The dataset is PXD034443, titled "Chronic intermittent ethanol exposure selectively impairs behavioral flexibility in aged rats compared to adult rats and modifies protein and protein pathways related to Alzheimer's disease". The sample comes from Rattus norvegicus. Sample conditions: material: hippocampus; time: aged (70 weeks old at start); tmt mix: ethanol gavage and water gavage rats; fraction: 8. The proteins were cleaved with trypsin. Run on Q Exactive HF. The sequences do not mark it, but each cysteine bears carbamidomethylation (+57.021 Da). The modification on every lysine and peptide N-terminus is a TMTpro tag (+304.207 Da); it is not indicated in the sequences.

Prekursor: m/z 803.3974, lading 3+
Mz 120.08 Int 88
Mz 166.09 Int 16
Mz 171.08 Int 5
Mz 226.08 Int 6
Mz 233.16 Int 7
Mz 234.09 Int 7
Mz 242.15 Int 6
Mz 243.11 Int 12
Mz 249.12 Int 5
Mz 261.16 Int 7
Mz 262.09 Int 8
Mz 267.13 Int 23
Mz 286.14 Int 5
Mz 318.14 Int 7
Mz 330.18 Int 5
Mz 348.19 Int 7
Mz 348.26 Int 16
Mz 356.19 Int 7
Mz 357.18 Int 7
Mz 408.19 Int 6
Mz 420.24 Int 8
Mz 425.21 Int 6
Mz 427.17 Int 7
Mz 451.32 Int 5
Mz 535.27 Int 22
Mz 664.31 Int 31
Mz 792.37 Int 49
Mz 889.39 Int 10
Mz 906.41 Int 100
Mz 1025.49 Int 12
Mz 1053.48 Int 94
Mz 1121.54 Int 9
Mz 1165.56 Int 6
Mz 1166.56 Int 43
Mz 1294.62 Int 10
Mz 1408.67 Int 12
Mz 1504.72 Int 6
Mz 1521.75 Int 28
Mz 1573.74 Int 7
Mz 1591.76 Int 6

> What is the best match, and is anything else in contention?
DDEQNFIQNLSLFLCTF
Probability: 99%

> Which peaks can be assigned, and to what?
906.41 b5, 1053.48 b6, 120.08 imm. F, 792.37 b4, 1166.56 b7, 664.31 b3, 1521.75 b10, 267.13 y2, 535.27 b2, 166.09 y1, 1408.67 b9, 1025.49 a6, 243.11 int. QN, 1294.62 b8, 889.39 b5-NH3, 262.09 int. CT, 420.24 b1, 233.16 int. FI-CO, 234.09 int. CT-CO, 261.16 int. FI, 356.19 int. IQN, 348.19 int. SLF, 427.17 y3, 1591.76 b11-NH3, 242.15 int. IQ, 1504.72 b10-NH3, 249.12 y2-H2O, 330.18 int. SLF-H2O

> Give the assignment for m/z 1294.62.
The peak at m/z 1294.62 is assigned to b8, which represents the first 8 residues (DDEQNFIQ), charge 1+.

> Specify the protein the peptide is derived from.
Exportin-1 (Xpo1, Q80U96), residues 313 to 329.

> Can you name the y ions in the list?
y1, y2 and y3.